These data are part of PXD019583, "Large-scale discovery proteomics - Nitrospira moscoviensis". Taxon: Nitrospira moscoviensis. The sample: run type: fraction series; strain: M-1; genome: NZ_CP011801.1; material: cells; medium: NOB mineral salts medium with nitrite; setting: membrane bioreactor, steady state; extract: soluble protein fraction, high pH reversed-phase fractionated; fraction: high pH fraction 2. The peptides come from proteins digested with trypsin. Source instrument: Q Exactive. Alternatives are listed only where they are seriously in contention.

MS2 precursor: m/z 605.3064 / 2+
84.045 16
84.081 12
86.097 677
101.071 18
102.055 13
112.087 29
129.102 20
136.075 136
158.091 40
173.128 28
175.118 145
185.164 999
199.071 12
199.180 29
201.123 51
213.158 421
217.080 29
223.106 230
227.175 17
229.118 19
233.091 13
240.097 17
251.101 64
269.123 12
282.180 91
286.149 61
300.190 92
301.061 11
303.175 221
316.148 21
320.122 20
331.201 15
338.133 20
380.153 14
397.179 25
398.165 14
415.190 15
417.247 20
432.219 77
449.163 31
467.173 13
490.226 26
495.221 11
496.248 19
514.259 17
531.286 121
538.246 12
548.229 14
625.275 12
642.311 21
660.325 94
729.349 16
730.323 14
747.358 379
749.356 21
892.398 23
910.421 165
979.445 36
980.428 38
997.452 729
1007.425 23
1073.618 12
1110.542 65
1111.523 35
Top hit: VLSYSEVEQR
Posterior probability: 0.99
Monoisotopic mass: 1208.6037 Da
Error: -4.5 ppm
Matched intensity: 92%
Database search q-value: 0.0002
Protein: Xaa-Pro aminopeptidase (pepP, A0A0K2GFL6)
Protein positions: 68-77
Organism: Nitrospira moscoviensis
Stretches of unproven order: none
Assigned peaks: 175.118 [y1+]; 303.175 [y2+]; 432.219 [y3+]; 531.286 [y4+]; 660.325 [y5+]; 747.358 [y6+]; 910.421 [y7+]; 997.452 [y8+]; 1110.542 [y9+]; 213.158 [b2+]; 300.190 [b3+]; 158.091 [y1-NH3+]; 286.149 [y2-NH3+]; 415.190 [y3-NH3+]; 514.259 [y4-NH3+]; 642.311 [y5-H2O+]; 729.349 [y6-H2O+]; 979.445 [y8-H2O+]; 980.428 [y8-NH3+]; 490.226 [y8-H2O++]; 282.180 [b3-H2O+]; 185.164 [a2+]; 173.128 [LS-CO internal]; 199.071 [SE-H2O internal]; 201.123 [LS internal]; 217.080 [SE internal]; 223.106 [SY-CO internal]; 229.118 [EV internal]; 233.091 [SY-H2O internal]; 251.101 [SY internal]; 316.148 [SEV internal]; 320.122 [SYS-H2O internal]; 338.133 [SYS internal]; 467.173 [SYSE internal]; 84.045 [Imm-E-H2O]; 86.097 [Imm-L/I]; 101.071 [Imm-Q]; 102.055 [Imm-E]; 112.087 [Imm-R-NH3]; 136.075 [Imm-Y]